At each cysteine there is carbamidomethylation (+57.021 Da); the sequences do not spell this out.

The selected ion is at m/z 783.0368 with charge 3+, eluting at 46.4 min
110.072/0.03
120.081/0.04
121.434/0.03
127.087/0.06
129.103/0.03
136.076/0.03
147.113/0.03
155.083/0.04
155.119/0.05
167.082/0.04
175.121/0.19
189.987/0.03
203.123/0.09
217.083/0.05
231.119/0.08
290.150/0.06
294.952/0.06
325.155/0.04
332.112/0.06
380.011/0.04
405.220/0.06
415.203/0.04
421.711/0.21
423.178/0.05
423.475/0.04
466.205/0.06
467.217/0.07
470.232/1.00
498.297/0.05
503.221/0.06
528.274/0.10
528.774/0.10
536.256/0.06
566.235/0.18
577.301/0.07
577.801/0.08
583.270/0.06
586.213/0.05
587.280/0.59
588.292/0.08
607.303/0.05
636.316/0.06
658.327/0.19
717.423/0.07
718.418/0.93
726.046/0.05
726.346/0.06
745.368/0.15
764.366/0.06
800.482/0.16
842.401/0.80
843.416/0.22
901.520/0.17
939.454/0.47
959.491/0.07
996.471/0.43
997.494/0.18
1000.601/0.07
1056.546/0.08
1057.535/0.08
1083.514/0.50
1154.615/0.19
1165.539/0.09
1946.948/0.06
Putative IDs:
- VMSAFGLTDDQVSGPPSAPAEDR, 0.99
Modified residues: none
Calculated mass: 2346.0798 Da
Mass error: +3.7 ppm
Intensity explained: 54%
Precursor neutral mass: 2346.089 Da
Identified fragments: 470.232 = y9++; 842.401 = y8+; 587.280 = y5+; 1083.514 = y11+; 939.454 = y9+; 996.471 = y10+; 421.711 = y8++; 175.121 = y1+; 658.327 = y6+; 1165.539 = b11+; 203.123 = a2+; 231.119 = b2+; 290.150 = y2+; 536.256 = b5+; 127.087 = internal GP-CO; 332.112 = internal TDD; 583.270 = y12-NH3++; 217.083 = internal TD; 120.081 = F immonium; 155.083 = internal GP

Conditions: The material is from Homo sapiens. Peptide fragmentation: HCD.